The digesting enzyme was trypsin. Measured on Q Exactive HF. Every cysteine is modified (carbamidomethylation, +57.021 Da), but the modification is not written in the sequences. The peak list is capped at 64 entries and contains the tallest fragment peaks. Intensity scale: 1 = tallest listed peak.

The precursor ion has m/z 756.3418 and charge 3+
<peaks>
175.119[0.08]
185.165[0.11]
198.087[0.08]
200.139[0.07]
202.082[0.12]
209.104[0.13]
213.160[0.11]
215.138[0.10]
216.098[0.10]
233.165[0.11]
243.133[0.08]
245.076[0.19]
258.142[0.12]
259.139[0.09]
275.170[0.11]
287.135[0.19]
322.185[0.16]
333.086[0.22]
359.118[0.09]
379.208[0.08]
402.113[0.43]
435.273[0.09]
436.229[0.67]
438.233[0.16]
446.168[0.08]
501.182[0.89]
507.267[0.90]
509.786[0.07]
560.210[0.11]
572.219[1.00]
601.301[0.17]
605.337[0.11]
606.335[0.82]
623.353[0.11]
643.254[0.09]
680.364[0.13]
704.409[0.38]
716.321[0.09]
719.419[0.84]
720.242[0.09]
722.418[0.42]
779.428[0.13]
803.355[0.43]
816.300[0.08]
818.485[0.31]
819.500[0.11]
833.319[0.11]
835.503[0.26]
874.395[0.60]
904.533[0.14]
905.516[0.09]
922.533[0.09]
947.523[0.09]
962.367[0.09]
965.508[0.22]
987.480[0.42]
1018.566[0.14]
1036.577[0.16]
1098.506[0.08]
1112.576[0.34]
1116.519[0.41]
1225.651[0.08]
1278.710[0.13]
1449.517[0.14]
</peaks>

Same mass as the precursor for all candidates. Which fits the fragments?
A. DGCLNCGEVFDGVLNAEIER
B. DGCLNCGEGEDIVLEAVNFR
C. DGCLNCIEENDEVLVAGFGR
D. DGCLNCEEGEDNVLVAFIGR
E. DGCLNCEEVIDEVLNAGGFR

Chosen: C (DGCLNCIEENDEVLVAGFGR). The matched b and y ions number 5 for A, 9 for B, 15 for C, 5 for D and 9 for E.

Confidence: secure, 99%
Matched peaks: 175.119 [y1 +R], 379.208 [y3 +FG], 436.229 [y4 +G], 507.267 [y5 +A], 606.335 [y6 +V], 719.419 [y7 +L], 818.485 [y8 +V], 947.523 [y9 +E], 333.086 [b3 +DGC], 446.168 [b4 +L], 560.210 [b5 +N], 720.242 [b6 +C], 833.319 [b7 +I], 962.367 [b8 +E], 1449.517 [b12], 816.300 [b7-NH3], 359.118 [END internal]
Probably mixed in: AHLLSTVISNIEIASDYYQK, 3+, precursor 755.73. Ions: 209.104 [b2], 275.170 [y2], 322.185 [b3], 435.273 [b4], 438.233 [y3], 623.353 [b6], 716.321 [y5], 722.418 [b7], 803.355 [y6], 835.503 [b8], 874.395 [y7], 922.533 [b9], 987.480 [y8], 1036.577 [b10], 1116.519 [y9]